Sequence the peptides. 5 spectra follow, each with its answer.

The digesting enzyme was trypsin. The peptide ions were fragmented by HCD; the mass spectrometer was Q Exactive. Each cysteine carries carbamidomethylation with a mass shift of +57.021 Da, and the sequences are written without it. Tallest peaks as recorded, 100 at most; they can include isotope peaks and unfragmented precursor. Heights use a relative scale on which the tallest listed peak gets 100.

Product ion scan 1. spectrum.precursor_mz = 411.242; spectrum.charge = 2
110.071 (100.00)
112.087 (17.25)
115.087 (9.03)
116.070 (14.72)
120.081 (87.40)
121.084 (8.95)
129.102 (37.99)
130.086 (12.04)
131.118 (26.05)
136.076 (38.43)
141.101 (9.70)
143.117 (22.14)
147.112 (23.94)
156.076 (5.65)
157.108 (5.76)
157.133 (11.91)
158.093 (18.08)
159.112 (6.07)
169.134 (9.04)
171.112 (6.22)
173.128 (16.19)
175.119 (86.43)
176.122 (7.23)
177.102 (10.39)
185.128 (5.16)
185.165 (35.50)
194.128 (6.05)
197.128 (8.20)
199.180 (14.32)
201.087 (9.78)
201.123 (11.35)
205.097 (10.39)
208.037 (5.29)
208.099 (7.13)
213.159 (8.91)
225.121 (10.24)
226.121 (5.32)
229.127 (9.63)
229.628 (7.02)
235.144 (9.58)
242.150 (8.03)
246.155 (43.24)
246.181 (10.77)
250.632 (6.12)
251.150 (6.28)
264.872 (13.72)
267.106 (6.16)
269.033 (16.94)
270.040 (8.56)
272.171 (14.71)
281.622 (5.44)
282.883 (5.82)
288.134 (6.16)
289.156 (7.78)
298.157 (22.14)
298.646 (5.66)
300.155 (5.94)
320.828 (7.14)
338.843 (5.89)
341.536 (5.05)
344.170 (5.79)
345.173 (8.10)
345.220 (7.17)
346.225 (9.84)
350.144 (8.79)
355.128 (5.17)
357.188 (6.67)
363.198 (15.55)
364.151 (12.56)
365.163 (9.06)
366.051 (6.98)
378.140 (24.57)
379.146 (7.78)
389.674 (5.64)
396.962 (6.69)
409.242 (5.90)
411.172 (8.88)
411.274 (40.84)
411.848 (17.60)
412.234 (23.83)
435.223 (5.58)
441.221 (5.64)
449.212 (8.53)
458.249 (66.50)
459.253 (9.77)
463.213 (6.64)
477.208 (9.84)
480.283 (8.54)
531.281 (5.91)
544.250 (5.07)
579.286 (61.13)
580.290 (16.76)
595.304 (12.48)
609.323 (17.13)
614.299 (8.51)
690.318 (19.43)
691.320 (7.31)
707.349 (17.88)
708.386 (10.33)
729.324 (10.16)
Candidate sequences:
#1 LVEAYVK (90%)
Calculated mass: 820.4695 Da; Observed mass: 820.469 Da
Fragment annotation:
147.112: y1 +K
246.181: y2 +V
409.242: y3 +Y
480.283: y4 +A
609.323: y5 +E
708.386: y6 +V
213.159: b2 +LV
129.102: y1-H2O
130.086: y1-NH3
185.165: a2
136.076: imm. Y

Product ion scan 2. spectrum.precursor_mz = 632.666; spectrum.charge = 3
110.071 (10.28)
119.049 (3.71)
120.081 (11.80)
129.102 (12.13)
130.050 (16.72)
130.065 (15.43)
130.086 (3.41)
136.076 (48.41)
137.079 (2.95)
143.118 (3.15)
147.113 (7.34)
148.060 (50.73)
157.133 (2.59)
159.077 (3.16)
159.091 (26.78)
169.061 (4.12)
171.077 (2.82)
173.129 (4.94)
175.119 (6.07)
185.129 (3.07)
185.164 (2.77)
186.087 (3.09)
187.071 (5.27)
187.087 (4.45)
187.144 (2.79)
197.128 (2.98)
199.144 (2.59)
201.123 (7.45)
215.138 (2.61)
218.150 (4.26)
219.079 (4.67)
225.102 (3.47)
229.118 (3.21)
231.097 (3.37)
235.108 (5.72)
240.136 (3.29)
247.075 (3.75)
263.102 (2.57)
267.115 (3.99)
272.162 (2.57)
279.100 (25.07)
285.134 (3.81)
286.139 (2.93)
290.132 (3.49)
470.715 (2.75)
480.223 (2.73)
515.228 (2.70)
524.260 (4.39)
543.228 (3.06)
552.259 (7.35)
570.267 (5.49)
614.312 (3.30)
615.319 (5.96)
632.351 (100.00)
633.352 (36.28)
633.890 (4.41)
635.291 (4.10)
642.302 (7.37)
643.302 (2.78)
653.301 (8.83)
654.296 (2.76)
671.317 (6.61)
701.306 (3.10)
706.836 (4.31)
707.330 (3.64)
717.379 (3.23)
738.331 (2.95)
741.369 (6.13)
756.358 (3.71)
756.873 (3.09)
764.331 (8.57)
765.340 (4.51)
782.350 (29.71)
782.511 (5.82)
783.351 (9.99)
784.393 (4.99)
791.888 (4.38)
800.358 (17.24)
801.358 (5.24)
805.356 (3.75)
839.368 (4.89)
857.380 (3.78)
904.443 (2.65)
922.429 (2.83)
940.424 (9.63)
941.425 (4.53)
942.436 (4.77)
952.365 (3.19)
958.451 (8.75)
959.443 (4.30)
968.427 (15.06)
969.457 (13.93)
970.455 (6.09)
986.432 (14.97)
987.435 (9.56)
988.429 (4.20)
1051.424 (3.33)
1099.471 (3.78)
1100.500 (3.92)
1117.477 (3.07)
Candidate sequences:
#1 LSIAVLDDSHQAADELAK (90%)
Calculated mass: 1894.9636 Da; Observed mass: 1894.976 Da
Fragment annotation:
147.113: y1 +K
218.150: y2 +A
717.379: y7
706.836: y13^2+
756.358: y14^2+ +V
791.888: y15^2+ +A
201.123: b2 +LS
129.102: y1-H2O
130.086: y1-NH3
173.129: a2
110.071: imm. H

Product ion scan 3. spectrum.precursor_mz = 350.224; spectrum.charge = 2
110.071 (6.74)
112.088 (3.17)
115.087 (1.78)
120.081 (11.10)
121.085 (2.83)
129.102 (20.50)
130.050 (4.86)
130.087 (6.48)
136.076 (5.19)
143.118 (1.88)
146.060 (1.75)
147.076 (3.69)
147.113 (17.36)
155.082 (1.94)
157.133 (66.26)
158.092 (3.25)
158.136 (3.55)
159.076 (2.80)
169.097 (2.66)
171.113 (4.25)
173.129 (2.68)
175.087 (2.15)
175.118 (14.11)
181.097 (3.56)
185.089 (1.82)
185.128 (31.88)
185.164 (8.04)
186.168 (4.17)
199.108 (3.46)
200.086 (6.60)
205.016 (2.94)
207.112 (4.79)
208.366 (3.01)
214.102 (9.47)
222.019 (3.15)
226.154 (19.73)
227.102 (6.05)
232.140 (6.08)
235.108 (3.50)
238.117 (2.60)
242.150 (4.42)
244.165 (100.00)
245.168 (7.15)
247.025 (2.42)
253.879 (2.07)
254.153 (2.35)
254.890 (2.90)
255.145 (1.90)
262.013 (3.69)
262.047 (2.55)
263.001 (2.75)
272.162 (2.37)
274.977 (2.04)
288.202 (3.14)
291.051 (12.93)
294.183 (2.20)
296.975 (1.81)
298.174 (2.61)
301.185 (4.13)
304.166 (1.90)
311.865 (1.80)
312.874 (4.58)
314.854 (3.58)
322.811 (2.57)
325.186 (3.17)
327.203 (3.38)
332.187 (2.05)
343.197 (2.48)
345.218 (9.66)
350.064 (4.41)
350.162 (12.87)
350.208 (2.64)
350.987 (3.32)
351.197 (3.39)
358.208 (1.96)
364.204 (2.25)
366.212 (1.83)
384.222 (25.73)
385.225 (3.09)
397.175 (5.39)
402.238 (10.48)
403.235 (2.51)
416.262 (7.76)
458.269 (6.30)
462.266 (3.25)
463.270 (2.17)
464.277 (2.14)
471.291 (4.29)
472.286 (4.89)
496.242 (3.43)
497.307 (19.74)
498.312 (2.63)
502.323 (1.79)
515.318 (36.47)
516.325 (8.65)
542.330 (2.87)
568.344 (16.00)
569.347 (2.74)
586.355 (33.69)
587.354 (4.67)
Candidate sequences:
#1 LALGTPK (95%)
Calculated mass: 698.4327 Da; Observed mass: 698.433 Da
Fragment annotation:
147.113: y1 +K
244.165: y2 +P
345.218: y3 +T
402.238: y4 +G
515.318: y5 +L
586.355: y6 +A
185.128: b2 +LA
129.102: y1-H2O
130.087: y1-NH3
226.154: y2-H2O
327.203: y3-H2O
384.222: y4-H2O
497.307: y5-H2O
568.344: y6-H2O
157.133: a2
143.118: internal LG-CO
159.076: internal GT
171.113: internal LG
181.097: internal TP-H2O
199.108: internal TP
242.150: internal ALG
272.162: internal LGT
343.197: internal ALGT
158.136: a2 isotope
245.168: y2 isotope
385.225: y4-H2O isotope
498.312: y5-H2O isotope
516.325: y5 isotope
569.347: y6-H2O isotope
587.354: y6 isotope

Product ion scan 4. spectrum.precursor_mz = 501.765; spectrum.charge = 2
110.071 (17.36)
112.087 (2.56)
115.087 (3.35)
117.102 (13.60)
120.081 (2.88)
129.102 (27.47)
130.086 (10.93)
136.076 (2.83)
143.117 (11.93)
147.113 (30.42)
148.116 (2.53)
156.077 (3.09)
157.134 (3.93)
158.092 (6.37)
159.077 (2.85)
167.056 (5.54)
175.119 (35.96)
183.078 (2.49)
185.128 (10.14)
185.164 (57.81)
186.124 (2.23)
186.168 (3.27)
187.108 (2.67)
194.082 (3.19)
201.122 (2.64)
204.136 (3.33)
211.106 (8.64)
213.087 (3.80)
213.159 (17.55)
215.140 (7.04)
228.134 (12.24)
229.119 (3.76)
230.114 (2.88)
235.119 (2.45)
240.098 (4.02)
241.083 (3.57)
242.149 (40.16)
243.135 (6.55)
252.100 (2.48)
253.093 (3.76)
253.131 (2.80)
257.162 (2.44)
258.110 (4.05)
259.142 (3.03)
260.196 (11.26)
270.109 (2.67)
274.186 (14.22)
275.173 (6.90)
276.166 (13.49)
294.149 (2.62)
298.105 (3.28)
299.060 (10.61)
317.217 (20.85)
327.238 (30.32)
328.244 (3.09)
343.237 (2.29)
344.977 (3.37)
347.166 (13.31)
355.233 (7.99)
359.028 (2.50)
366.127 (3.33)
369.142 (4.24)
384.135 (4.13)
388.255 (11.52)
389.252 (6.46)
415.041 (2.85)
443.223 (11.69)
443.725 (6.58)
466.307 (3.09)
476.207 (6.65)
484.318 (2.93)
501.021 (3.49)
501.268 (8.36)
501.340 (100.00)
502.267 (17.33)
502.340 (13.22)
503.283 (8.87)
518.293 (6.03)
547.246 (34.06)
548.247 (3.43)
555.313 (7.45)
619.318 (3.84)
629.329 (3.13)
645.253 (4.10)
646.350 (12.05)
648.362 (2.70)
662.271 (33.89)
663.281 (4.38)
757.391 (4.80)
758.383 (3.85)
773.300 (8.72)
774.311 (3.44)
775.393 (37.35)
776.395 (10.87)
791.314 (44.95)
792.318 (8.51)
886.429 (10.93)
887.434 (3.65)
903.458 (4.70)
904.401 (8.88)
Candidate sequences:
#1 LNEAGELTR (90%)
Calculated mass: 1001.5142 Da; Observed mass: 1001.515 Da
Fragment annotation:
175.119: y1 +R
276.166: y2 +T
389.252: y3 +L
518.293: y4 +E
646.350: y6 +AG
775.393: y7 +E
228.134: b2 +LN
158.092: y1-NH3
259.142: y2-NH3
629.329: y6-NH3
211.106: b2-NH3
112.087: imm. R-NH3
776.395: y7 isotope

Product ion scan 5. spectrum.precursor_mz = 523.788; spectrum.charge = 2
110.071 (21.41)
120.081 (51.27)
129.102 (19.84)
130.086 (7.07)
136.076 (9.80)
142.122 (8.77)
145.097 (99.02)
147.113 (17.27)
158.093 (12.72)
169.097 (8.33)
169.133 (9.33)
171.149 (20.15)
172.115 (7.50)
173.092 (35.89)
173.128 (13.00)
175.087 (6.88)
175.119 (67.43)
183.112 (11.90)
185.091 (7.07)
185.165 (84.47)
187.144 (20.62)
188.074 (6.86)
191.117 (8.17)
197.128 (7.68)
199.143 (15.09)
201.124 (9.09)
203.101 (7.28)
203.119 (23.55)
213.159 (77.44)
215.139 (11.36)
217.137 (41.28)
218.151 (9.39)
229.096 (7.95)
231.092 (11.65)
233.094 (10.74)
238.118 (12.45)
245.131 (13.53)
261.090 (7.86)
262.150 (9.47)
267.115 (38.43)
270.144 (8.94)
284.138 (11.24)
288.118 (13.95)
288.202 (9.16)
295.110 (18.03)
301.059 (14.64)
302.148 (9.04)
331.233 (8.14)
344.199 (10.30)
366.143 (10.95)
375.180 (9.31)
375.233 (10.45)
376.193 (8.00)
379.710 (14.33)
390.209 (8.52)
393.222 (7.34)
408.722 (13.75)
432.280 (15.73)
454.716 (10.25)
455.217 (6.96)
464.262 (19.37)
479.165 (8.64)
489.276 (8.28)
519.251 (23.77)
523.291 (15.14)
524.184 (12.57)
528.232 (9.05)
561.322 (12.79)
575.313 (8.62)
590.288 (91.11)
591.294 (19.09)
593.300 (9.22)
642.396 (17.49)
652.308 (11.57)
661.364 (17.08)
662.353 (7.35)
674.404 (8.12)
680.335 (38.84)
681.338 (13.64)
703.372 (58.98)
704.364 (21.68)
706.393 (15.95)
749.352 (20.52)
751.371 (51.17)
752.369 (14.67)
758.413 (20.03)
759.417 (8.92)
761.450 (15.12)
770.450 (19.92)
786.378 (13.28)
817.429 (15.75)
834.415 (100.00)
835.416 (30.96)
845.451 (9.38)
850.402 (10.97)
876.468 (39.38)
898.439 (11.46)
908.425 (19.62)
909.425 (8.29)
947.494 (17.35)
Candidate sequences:
#1 VLMIASQER (90%)
Calculated mass: 1045.5590 Da; Observed mass: 1045.561 Da
Fragment annotation:
175.119: y1 +R
519.251: y4 +SQE
590.288: y5 +A
703.372: y6 +I
834.415: y7 +M
947.494: y8 +L
213.159: b2 +VL
344.199: b3 +M
158.093: y1-NH3
185.165: a2
591.294: y5 isotope
835.416: y7 isotope